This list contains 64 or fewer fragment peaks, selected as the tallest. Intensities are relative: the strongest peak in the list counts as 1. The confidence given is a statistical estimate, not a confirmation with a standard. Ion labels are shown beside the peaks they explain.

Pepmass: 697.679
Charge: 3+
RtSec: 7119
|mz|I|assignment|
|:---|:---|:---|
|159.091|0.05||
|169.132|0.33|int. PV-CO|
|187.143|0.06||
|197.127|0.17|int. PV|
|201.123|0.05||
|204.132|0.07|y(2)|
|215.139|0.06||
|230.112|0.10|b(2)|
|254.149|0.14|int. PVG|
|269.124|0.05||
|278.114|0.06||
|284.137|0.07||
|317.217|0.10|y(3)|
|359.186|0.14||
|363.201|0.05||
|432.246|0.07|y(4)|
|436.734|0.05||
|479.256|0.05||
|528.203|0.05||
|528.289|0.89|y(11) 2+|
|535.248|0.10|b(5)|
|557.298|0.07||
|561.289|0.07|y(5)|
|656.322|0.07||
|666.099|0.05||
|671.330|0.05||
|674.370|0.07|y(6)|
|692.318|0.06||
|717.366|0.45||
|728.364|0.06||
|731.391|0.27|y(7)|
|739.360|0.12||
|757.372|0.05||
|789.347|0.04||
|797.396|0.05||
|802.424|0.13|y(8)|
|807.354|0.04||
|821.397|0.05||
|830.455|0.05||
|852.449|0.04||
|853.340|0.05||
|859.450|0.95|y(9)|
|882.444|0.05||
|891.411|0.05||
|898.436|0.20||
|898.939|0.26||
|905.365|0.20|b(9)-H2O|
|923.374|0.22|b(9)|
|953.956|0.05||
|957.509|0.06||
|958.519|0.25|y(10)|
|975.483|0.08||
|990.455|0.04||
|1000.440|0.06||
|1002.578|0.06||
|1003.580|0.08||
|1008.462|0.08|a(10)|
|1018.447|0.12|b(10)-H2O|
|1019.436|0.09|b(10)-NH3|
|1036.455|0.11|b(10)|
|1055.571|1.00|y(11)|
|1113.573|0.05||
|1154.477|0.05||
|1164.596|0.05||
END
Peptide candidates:
1. TQSAFSEDGLPVGAGLEDLGK, very high
Formula: C90H143N23O34 | Theoretical neutral mass: 2090.0168 Da | Explained intensity: 64% | Bond coverage: 13 of 20 | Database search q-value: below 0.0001

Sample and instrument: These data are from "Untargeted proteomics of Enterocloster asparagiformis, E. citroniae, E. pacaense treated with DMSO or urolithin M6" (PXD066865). Experimental condition: material: cell lysate; treatment: vehicle (DMSO); time: 4 h. The digest was prepared with trypsin. MS instrument: Orbitrap Fusion.